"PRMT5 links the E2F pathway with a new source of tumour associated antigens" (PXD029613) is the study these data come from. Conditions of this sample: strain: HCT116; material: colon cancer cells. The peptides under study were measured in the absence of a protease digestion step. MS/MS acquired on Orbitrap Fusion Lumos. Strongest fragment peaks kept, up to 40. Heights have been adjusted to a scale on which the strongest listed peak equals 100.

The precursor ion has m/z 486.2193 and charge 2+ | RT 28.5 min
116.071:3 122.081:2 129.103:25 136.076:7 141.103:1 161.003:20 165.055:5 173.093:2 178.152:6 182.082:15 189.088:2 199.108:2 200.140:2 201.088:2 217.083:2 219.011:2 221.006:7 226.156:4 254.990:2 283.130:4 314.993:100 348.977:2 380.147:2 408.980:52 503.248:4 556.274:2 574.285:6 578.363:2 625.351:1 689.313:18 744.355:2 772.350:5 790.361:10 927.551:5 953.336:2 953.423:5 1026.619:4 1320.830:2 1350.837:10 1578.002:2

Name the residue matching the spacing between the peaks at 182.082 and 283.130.
The residue mass of threonine (T) is 101.048, which matches the gap of 101.048.

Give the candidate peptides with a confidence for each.
KSDTAADTY (prob. 99%)

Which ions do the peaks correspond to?
immonium Y 136.08
y1 182.08
b2-NH3 199.11
y2 283.13
y3-H2O 380.15
b5 503.25
b6-H2O 556.27
b6 574.29
b7 689.31
b8-H2O 772.35
b8 790.36

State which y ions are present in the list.
y1 and y2.

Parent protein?
Rho guanine nucleotide exchange factor TIAM1 (TIAM1, Q13009), residues 850 to 858.

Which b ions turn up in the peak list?
b5, b6, b7 and b8.

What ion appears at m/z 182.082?
At m/z 182.082 the ion is y1, which denotes the last residue (Y), charge 1+.